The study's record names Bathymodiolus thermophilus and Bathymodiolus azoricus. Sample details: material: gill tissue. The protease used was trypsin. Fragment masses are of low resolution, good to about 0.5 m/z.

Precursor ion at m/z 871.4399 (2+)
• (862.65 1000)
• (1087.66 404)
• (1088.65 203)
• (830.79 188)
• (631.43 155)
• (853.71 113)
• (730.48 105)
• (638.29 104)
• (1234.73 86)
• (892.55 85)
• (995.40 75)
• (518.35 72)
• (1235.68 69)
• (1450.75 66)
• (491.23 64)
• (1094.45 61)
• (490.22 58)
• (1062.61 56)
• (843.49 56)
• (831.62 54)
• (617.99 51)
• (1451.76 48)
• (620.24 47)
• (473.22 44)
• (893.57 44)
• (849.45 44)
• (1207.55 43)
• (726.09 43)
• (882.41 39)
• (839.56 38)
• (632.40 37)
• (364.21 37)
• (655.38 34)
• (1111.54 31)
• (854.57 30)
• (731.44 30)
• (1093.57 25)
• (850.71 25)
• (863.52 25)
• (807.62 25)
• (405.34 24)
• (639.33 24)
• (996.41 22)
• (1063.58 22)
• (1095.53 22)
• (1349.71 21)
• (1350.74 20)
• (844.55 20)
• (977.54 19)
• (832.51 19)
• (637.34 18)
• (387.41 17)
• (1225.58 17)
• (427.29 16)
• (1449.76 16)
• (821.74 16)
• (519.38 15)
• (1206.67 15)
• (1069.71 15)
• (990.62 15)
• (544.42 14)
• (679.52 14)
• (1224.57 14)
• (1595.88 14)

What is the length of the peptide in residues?
14 residues long.

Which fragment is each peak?
405.34 = y3 +EEK; 518.35 = y4 +L; 631.43 = y5 +I; 730.48 = y6 +V; 843.49 = y7 +L; 1087.66 = y9 +PF; 1234.73 = y10 +M[Oxidation]; 617.99 = y10++; 1349.71 = y11 +D; 1450.75 = y12 +T; 726.09 = y12++; 807.62 = y13++ +Y; 655.38 = b5; 1111.54 = b9; 1069.71 = y9-H2O; 490.22 = b4-H2O; 491.23 = b4-NH3; 638.29 = b5-NH3; 882.41 = b7-NH3; 995.40 = b8-NH3; 1093.57 = b9-H2O; 1094.45 = b9-NH3; 1206.67 = b10-H2O; 1207.55 = b10-NH3; 1449.76 = b12-NH3; 862.65 = p-H2O++; 519.38 = y4 M+1; 632.40 = y5 M+1; 639.33 = b5-NH3 M+1; 731.44 = y6 M+1; 844.55 = y7 M+1; 996.41 = b8-NH3 M+1; 1088.65 = y9 M+1; 1095.53 = b9-NH3 M+1; 1235.68 = y10 M+1; 1350.74 = y11 M+1; 1451.76 = y12 M+1

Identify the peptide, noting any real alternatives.
QYTDM[Oxidation]PFLVILEEK
Confidence in the match: 99%
Runners-up: none

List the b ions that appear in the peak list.
b5 and b9.